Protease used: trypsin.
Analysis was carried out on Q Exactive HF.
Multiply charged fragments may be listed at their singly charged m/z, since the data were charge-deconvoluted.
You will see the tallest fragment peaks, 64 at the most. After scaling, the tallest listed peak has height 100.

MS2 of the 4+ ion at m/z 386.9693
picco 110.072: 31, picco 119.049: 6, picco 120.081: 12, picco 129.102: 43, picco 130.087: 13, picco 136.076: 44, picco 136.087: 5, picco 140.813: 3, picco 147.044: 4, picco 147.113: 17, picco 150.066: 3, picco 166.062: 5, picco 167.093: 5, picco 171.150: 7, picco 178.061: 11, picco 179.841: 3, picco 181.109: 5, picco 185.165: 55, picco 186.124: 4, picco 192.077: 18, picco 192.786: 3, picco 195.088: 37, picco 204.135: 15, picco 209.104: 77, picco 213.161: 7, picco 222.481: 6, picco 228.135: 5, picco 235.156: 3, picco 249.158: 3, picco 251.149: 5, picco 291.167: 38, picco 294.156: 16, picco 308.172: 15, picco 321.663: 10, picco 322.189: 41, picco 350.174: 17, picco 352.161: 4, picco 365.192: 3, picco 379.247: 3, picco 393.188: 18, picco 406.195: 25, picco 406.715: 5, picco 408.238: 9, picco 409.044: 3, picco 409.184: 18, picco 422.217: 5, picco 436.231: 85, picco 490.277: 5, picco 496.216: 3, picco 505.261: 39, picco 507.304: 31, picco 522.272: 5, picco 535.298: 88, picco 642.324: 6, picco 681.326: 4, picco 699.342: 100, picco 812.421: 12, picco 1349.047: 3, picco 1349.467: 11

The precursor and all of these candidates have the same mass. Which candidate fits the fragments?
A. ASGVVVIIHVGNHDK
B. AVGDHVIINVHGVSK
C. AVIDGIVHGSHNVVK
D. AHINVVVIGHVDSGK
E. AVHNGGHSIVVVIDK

D

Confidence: 99%
Peaks accounted for:
| m/z | ion |
|---|---|
| 110.072 | imm. H |
| 129.102 | y1-H2O |
| 130.087 | y1-NH3 |
| 147.113 | y1 |
| 181.109 | a2 |
| 185.165 | internal VI-CO |
| 186.124 | y2-H2O |
| 195.088 | y4-NH3(2+) |
| 204.135 | y2 |
| 209.104 | b2 |
| 213.161 | internal VI |
| 228.135 | internal IN |
| 251.149 | internal HI |
| 291.167 | y3 |
| 294.156 | internal GHV |
| 308.172 | internal IGH |
| 321.663 | y6(2+) |
| 322.189 | b3 |
| 350.174 | y7(2+) |
| 352.161 | internal HVD |
| 365.192 | internal HIN |
| 406.195 | y4 |
| 406.715 | y8(2+) |
| 408.238 | a4 |
| 409.184 | internal GHVD |
| 436.231 | b4 |
| 505.261 | y5 |
| 507.304 | a5 |
| 535.298 | b5 |
| 642.324 | y6 |
| 681.326 | y7-H2O |
| 699.342 | y7 |
| 812.421 | y8 |